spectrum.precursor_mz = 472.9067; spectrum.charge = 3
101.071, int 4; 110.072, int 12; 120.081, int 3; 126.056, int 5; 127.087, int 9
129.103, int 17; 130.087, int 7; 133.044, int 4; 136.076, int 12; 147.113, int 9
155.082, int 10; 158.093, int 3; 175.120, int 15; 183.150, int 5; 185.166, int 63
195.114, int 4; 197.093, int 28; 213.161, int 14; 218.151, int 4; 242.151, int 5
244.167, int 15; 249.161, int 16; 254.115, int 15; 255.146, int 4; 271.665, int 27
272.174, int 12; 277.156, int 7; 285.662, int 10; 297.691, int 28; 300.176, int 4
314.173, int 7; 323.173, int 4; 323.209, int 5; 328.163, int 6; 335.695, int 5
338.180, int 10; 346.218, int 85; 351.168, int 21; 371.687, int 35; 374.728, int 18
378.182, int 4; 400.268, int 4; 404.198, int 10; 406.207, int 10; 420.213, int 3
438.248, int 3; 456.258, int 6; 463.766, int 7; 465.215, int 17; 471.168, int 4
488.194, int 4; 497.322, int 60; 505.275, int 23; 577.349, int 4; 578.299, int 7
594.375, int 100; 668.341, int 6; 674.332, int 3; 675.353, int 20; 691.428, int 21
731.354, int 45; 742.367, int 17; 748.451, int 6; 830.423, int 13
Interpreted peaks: 147.113: y1, 218.151: y2, 378.182: y3, 465.215: y4, 578.299: y5, 675.353: y6, 338.180: y6²⁺, 285.662: b4²⁺, 314.173: b5²⁺, 742.367: b6, 371.687: b6²⁺, 420.213: b7²⁺, 129.103: y1-H2O, 130.087: y1-NH3, 127.087: b2-NH3²⁺, 110.072: immonium H, 133.044: immonium C(cam), 136.076: immonium Y
Hits: {"LRYHGDPISC[Carbamidomethyl]AK": "99%"}
Modified residues: carbamidomethylation on C10
Molecular formula: C61H97N19O18S
Precursor error: +0.2 ppm
Explained intensity: 21%
Backbone bonds with an ion: 8 of 11
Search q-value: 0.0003
Observed mass: 1415.698 Da
Order taken from the database: L1-H4
Probably co-isolated: IVGGNVC[Carbamidomethyl]PK (2+), giving 213.161: b2, 244.167: y2, 404.198: y3, 674.332: y6, 731.354: y7, 830.423: y8

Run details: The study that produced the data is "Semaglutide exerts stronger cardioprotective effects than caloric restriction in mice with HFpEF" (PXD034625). Sample organism: Mus musculus. Proteins from plasma digested with trypsin, peptides fractionated offline (Dionex Ultimate 3000), separated by Easy-nLC 1200 and measured on Orbitrap Exploris 480 or Q Exactive HF; DDA library runs, DIA for samples. Recorded for this sample: material: blood plasma. Protease: trypsin. These are HCD spectra.